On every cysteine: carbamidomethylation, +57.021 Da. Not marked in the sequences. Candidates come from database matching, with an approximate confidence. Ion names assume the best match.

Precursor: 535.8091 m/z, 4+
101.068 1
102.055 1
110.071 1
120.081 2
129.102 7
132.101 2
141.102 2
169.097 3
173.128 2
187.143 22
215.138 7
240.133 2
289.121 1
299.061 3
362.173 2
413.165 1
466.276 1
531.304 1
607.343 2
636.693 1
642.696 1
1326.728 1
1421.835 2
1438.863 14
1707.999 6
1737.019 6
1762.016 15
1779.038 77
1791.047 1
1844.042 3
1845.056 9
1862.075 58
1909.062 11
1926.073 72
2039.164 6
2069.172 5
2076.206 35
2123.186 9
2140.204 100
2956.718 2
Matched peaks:
| m/z | ion |
|---|---|
| 2140.204 | precursor |
| 1779.038 | y15 |
| 1926.073 | y16 |
| 1862.075 | y16-CH4SO |
| 187.143 | a2 |
| 1762.016 | y15-NH3 |
| 1438.863 | y12 |
| 1909.062 | y16-NH3 |
| 215.138 | b2 |
| 2039.164 | y17 |
| 1421.835 | y12-NH3 |
| 362.173 | b3 |
| 102.055 | Imm-E |
| 531.304 | precursor-H2O^4+ |
| 642.696 | y16^3+ |
Top hit: TIM[Oxidation]PKDIQLARRIRGERA, probability 0.60
Measured neutral mass: 2139.207 Da

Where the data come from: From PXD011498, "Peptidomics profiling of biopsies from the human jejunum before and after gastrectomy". The sample was sourced from Homo sapiens. The workflow contained no protease digestion step. Measurements were performed with Q Exactive as the instrument.